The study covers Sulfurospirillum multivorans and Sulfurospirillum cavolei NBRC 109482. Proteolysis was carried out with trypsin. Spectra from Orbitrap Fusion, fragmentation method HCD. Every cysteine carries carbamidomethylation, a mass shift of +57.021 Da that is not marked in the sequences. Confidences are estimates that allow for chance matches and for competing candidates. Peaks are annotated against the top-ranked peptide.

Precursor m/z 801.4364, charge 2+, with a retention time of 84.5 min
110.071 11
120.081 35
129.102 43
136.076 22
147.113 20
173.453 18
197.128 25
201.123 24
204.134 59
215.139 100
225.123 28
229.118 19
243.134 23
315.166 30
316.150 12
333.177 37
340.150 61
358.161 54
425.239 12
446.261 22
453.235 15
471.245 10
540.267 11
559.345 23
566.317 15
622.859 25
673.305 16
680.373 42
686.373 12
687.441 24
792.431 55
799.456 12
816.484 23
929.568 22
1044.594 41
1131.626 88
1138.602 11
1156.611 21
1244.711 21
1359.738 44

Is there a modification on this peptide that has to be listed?
No, none to report.

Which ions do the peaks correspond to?
y1-H2O (129.102), y1 (147.113), LS internal (201.123), y2 (204.134), a2 (215.139), b2-H2O (225.123), ID internal (229.118), b2 (243.134), y3-H2O (315.166), y3-NH3 (316.150), y3 (333.177), b3-H2O (340.150), b3 (358.161), y4 (446.261), b4-H2O (453.235), b4 (471.245), b5-H2O (540.267), y5 (559.345), y10++ (566.317), y11++ (622.859), b6 (673.305), y12++ (680.373), y6 (687.441), precursor-H2O++ (792.431), y7-NH3 (799.456), y7 (816.484), y8 (929.568), y9 (1044.594), y10 (1131.626), b10-H2O (1138.602), b10 (1156.611), y11 (1244.711), y12 (1359.738)

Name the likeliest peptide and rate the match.
EIDLSDLEKLIEGK
Reliability: firm

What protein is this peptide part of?
CRISPR-associated protein Cas7 (SMUL_1142, A0AA86DXU5, Sulfurospirillum multivorans), residues 258 to 271.